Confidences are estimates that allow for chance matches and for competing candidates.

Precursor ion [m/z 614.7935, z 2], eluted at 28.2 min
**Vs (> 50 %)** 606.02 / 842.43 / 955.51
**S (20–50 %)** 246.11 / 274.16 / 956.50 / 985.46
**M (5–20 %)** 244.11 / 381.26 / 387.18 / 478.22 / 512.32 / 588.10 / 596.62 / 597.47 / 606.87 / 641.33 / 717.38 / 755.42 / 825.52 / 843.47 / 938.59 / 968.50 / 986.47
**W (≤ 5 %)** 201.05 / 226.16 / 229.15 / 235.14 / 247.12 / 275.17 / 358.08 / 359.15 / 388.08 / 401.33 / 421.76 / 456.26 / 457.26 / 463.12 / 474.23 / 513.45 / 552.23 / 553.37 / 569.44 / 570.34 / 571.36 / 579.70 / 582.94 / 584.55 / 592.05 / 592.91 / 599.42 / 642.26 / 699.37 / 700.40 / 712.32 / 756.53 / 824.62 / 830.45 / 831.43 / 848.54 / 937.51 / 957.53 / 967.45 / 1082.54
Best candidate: C(+57.02)ILSNEMHPK - confident, 99%
Formula: C51H85N15O16S2
Precursor error: -1.3 ppm
Intensity explained: 83%
Backbone bonds with an ion: 8 of 9
Neutral mass: 1227.572 Da
Interpreted peaks:
244.11	y2
381.26	y3
512.32	y4
641.33	y5
755.42	y6
842.43	y7
421.76	y7^2
955.51	y8
274.16	b2
387.18	b3
474.23	b4
717.38	b6
848.54	b7
985.46	b8
1082.54	b9
226.16	y2-H2O
937.51	y8-H2O
456.26	b4-H2O
570.34	b5-H2O
571.36	b5-NH3
699.37	b6-H2O
700.40	b6-NH3
830.45	b7-H2O
967.45	b8-H2O
968.50	b8-NH3
246.11	a2
359.15	a3
606.02	prec-H2O^2
388.08	b3 M+1
513.45	y4 M+1
642.26	y5 M+1
756.53	y6 M+1
843.47	y7 M+1
956.50	y8 M+1
986.47	b8 M+1

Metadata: This sample is of Staphylococcus aureus subsp. aureus str. Newman origin. Conditions of this sample: strain: Newman; material: cells; medium: chemically defined medium without methionine; treatment: methionine addition after methionine deprivation; dose: 10 mM methionine; time: 60 min after methionine addition; method: Orbitrap Elite, label-free. Protease for the digest: trypsin. The technique used to fragment the peptides was CID. Fragment tolerance: 0.5 m/z.